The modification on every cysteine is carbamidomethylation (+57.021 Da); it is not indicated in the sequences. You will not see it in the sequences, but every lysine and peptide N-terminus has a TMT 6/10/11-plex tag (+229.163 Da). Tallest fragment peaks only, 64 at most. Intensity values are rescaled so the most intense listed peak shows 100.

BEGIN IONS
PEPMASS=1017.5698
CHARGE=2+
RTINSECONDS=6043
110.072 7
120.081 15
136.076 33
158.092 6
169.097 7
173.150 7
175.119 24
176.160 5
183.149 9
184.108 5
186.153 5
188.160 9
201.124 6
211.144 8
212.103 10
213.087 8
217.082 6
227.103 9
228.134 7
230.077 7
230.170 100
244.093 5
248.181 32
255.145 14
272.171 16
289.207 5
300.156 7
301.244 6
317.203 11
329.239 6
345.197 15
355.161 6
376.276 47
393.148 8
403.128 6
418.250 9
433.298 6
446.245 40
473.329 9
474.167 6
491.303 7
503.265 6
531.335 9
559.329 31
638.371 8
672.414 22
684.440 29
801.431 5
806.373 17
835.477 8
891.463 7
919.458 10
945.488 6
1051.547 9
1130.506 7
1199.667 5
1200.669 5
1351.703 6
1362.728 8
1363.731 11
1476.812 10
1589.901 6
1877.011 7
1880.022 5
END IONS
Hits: {"SEIIYSEIADLVSIPR": 0.99}
Calculated mass: 2033.1248 Da; Error: +0.1 ppm; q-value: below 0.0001; Protein's organism: Synechococcus elongatus; Measured neutral mass: 2033.125 Da; Stretches of unproven order: S6-E7, I8-D10, L11-I14
Fragment assignments: 136.076: imm(Y) | 158.092: y1-NH3 | 175.119: y1 | 230.170: whole tag | 255.145: y2-NH3 | 272.171: y2 | 289.207: a1 | 300.156: internal IAD | 317.203: b1 | 418.250: a2 | 446.245: b2 | 531.335: a3 | 559.329: b3 | 672.414: b4 | 684.440: y6 | 835.477: b5 | 1051.547: b7 | 1199.667: y11 | 1200.669: y11 isotope | 1362.728: y12 | 1363.731: y12 isotope

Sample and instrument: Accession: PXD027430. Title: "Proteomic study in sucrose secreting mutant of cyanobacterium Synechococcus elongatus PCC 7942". The sample originates from Synechococcus elongatus PCC 7942 = FACHB-805. The sample: strain: PCC 7942. Peptides were generated by digestion with trypsin. Spectra were acquired on Q Exactive HF.